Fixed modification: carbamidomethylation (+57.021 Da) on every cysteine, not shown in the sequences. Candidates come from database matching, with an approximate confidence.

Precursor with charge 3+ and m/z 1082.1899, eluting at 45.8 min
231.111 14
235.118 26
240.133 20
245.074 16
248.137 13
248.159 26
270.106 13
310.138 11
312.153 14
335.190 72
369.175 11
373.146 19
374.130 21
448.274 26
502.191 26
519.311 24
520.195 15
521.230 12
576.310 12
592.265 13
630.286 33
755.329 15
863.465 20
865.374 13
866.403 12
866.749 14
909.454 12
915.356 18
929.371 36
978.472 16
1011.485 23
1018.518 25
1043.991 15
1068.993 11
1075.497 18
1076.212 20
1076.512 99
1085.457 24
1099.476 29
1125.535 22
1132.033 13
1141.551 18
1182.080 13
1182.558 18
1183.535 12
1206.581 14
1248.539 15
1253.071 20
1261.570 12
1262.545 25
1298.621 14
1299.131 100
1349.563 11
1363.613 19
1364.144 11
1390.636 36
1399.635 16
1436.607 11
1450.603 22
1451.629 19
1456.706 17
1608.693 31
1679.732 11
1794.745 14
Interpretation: QFDEKPHLLDANPTERPDYDACIAISTK (90%)
Modifications: only the fixed ones | Calculated mass: 3243.5506 Da | Precursor mass error: -0.9 ppm | Share of listed intensity explained: 55% | From protein: H(+)-exporting diphosphatase (PHATR_21183, B5Y460) | Residues: 593-620 | Protein's organism: Phaeodactylum tricornutum | Observed mass: 3243.548 Da | Stretches of unproven order: Q1-E4, P6-H7, A11-D18, Y19-D20, A21-I23, T27-K28
Fragment assignments: 235.12 int(PH) | 245.07 int(DE) | 248.14 a2 | 248.16 y2 | 335.19 y3 | 373.15 b3-18 | 374.13 b3-17 | 448.27 y4 | 502.19 b4-18 | 519.31 y5 | 520.20 b4 | 576.31 int(PHLLD) | 630.29 b5-18 | 863.47 y8 | 865.37 b7-17 | 978.47 b8-17 | 1011.49 y18(2+) | 1043.99 b18-17(2+) | 1068.99 y19(2+) | 1076.51 precursor-17(3+) | 1125.54 y20(2+) | 1141.55 y10 | 1182.08 y21(2+) | 1206.58 b10-17 | 1299.13 y23(2+) | 1363.61 b23(2+) | 1390.64 b24-17(2+)

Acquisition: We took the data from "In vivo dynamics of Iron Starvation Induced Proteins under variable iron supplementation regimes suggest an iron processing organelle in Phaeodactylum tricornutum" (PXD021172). The sample analysed here came from Phaeodactylum tricornutum. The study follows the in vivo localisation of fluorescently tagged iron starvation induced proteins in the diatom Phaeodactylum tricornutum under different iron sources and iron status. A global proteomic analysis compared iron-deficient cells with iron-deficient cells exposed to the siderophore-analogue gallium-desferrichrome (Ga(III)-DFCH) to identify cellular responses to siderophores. Sample conditions: material: cells. Proteolysis: trypsin. The instrument used was Q Exactive Plus.